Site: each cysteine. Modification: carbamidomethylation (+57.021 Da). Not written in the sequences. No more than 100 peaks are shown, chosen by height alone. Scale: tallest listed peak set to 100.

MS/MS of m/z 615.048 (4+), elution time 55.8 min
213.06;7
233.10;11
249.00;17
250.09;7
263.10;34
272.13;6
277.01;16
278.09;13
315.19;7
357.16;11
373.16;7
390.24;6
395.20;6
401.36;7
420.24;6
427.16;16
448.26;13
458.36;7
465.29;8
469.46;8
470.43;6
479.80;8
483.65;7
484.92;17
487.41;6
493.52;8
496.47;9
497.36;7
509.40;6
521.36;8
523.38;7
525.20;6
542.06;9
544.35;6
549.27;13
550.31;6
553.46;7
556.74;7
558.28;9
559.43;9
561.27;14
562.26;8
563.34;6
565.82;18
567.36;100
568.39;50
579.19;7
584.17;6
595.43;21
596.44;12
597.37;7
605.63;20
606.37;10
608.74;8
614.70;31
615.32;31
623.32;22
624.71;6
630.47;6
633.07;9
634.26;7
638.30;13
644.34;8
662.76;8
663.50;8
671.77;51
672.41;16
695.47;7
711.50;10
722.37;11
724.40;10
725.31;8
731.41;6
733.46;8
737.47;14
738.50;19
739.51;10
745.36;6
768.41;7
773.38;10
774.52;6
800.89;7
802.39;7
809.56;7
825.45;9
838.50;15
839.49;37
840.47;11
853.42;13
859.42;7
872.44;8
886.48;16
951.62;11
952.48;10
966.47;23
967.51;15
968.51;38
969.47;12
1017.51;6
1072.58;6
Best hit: LR(+10.01)FPAEDEFPDLSAHNNHMAK(+8.01)
Chance of being right: 99%
Share of listed intensity explained: 34%; Bonds covered: 11 of 20; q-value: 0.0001; Protein match: Creatine kinase B-type (CKB, P12277)
Peak labels: b4++ or b2-NH3 263.10; y3 357.16; b3 427.16; b8++ 484.92; b9++ 558.28; y10++ 565.82; a5 567.36; b5 595.43; y11++ 623.32; y12++ 671.77; y6 722.37; b6 724.40; y13++ 745.36; b7 839.49; b7 isotope 840.47; b8 968.51; b8 isotope 969.47; y9 1017.51

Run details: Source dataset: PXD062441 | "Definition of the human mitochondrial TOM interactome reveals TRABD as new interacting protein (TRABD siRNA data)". The material is from Homo sapiens. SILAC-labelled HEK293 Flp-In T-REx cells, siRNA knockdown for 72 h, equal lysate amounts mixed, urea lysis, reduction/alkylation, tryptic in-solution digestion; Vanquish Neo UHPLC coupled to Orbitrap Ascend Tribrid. The sample: strain: HEK293 Flp-In T-REx; material: whole cell lysate; medium: SILAC DMEM high glucose with 10% dialyzed FBS; time: 72 h after siRNA transfection; silac mix: TRABD siRNA versus non-targeting siRNA. Protease for the digest: trypsin. For these measurements the instrument was Orbitrap Ascend and fragmentation was done by HCD. Fragments were measured at unit resolution, so match them within 0.5 m/z.